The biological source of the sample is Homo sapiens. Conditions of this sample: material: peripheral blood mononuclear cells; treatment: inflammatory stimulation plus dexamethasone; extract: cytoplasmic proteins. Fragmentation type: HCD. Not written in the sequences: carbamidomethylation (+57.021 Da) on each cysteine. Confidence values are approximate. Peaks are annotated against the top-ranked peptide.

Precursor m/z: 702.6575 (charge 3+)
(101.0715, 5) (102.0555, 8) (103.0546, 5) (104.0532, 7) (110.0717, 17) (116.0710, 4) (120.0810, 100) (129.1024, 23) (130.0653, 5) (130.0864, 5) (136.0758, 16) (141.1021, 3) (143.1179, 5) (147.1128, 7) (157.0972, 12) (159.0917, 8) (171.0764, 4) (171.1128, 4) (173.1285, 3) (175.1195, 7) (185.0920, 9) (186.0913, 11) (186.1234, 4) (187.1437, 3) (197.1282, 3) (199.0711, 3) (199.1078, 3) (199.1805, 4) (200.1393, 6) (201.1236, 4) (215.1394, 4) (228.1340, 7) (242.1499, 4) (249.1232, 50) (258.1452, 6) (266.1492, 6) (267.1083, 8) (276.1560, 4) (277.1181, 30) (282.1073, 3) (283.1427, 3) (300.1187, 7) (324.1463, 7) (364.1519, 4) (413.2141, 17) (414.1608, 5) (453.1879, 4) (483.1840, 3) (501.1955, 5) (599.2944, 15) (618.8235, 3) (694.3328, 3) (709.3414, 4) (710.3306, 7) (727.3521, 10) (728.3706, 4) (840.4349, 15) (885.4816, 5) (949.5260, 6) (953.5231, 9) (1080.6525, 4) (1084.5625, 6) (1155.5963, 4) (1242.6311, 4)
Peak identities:
mz,ion
147.1128,y1 +K
276.1560,y2 +E
413.2141,y3 +H
599.2944,y4 +W
727.3521,y5 +Q
840.4349,y6 +L
953.5231,y7 +L
1084.5625,y8 +M
1155.5963,y9 +A
1242.6311,y10 +S
277.1181,b2 +FE
364.1519,b3 +S
129.1024,y1-H2O
130.0864,y1-NH3
258.1452,y2-H2O
709.3414,y5-H2O
710.3306,y5-NH3
249.1232,a2
157.0972,int SP-CO
185.0920,int SP
242.1499,int LQ
267.1083,int HE
282.1073,int PSD-H2O
300.1187,int PSD
324.1463,int WH
414.1608,int PSDN
453.1879,int WHE
501.1955,int PSDNS
101.0715,Imm-Q
102.0555,Imm-E
104.0532,Imm-M
110.0717,Imm-H
120.0810,Imm-F
159.0917,Imm-W
Best hit: FESPSDNSSAMLLQWHEK, 0.99
Error: -0.8 ppm | Intensity explained: 75% | Bond coverage: 12 of 17 | Organism: Homo sapiens | Precursor neutral mass: 2104.951 Da